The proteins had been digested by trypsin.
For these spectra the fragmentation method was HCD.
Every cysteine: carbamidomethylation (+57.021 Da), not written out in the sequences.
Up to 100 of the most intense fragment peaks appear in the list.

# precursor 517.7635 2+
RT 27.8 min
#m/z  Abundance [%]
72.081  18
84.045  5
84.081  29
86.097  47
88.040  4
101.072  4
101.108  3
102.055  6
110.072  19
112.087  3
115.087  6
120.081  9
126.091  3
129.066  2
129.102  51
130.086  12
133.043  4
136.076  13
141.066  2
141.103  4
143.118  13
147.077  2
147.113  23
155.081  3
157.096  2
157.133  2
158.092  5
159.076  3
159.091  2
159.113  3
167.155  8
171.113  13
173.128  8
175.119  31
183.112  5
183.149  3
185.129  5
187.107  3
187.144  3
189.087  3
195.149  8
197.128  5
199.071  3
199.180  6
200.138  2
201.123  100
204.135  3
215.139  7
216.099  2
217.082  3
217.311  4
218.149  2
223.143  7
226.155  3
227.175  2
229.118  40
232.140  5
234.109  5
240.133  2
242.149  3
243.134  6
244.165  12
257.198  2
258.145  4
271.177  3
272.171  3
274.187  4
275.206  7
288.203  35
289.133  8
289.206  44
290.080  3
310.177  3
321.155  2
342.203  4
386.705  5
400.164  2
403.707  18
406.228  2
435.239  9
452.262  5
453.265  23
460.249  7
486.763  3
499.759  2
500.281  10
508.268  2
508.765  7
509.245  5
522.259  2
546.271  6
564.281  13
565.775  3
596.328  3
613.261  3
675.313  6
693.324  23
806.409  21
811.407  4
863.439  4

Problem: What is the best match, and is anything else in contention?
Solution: DLLEECKK (0.99)

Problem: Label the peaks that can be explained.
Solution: 147.113 [y1] | 275.206 [y2] | 435.239 [y3] | 564.281 [y4] | 693.324 [y5] | 806.409 [y6] | 403.707 [y6(2+)] | 460.249 [y7(2+)] | 229.118 [b2] | 342.203 [b3] | 129.102 [y1-H2O] | 130.086 [y1-NH3] | 257.198 [y2-H2O] | 546.271 [y4-H2O] | 675.313 [y5-H2O] | 88.040 [a1] | 201.123 [a2] | 509.245 [p-NH3(2+)] | 84.045 [imm E-H2O] | 84.081 [imm K-NH3] | 86.097 [imm L/I] | 101.108 [imm K] | 102.055 [imm E] | 133.043 [imm C(cam)]

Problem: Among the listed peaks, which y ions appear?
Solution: y1, y2, y3, y4, y5, y6 and y7.

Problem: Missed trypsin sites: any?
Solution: Yes: after K7 (1 in all).